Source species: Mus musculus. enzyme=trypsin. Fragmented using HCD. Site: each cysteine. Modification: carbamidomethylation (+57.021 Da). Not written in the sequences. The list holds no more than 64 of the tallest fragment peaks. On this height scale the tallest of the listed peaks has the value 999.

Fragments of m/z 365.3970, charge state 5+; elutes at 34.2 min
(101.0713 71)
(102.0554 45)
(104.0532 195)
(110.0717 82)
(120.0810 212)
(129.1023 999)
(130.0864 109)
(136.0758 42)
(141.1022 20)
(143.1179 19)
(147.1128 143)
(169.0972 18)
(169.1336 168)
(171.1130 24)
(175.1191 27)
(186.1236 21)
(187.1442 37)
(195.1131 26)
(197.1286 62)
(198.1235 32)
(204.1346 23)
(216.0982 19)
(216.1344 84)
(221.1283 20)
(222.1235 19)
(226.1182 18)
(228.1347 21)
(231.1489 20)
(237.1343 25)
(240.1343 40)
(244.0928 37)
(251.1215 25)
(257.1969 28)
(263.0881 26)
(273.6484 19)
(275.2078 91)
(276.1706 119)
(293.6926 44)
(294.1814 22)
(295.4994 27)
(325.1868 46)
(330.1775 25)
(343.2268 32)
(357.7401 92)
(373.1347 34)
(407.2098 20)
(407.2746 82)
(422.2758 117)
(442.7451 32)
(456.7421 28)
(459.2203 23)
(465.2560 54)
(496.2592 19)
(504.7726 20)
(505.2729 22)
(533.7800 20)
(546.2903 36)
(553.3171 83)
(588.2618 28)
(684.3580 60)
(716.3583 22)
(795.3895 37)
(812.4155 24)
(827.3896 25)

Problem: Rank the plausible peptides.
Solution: VSKNEEKPVQMMFKK, probability 0.99

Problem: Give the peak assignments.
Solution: [(147.1128, "y1"), (275.2078, "y2"), (422.2758, "y3"), (553.3171, "y4"), (684.3580, "y5"), (812.4155, "y6"), (504.7726, "y8(2+)"), (546.2903, "y13(3+)"), (456.7421, "b8(2+)"), (129.1023, "y1-H2O"), (130.0864, "y1-NH3"), (257.1969, "y2-H2O"), (795.3895, "y6-NH3"), (496.2592, "y8-NH3(2+)"), (169.0972, "b2-H2O"), (325.1868, "int PVQ"), (330.1775, "int SKN"), (373.1347, "int NEE"), (407.2098, "int MFK"), (459.2203, "int SKNE"), (101.0713, "imm. Q"), (102.0554, "imm. E"), (104.0532, "imm. M"), (120.0810, "imm. F"), (505.2729, "y8(2+) isotope")]

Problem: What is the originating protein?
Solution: Serpin B6 (Serpinb6, Q60854), residues 191 to 205 (not unique: other genes encoding it, 1).